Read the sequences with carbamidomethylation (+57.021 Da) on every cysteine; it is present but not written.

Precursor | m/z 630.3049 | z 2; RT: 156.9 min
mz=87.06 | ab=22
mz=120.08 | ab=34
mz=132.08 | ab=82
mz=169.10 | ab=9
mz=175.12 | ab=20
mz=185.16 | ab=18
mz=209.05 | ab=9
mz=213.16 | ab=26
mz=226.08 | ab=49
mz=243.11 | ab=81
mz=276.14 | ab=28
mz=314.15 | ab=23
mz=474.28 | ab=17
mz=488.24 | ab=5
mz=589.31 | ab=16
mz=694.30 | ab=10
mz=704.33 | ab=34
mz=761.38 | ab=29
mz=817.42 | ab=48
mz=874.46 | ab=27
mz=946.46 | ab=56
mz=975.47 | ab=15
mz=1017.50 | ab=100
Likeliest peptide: NQAELDDLWR
Probability: 99%
Molecular formula: C54H82N16O19
Precursor mass error: +0.8 ppm
Bond coverage: 7 of 9
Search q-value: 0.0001
Species: Pseudomonas putida
Matched peaks:
* 87.06 = a(1)
* 175.12 = y(1)
* 226.08 = b(2)-17
* 243.11 = b(2)
* 314.15 = b(3)
* 474.28 = y(3)
* 589.31 = y(4)
* 704.33 = y(5)
* 817.42 = y(6)
* 946.46 = y(7)
* 1017.50 = y(8)

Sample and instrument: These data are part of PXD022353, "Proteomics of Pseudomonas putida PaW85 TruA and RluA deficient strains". The sample derives from Pseudomonas putida KT2440. Experimental condition: strain: PaW85 (KT2440 isogenic); material: whole cells; genotype: truA deletion; medium: M9 glucose + casamino acids; time: mid-log phase. Enzymatic digestion was performed using trypsin. The instrument was LTQ Orbitrap XL.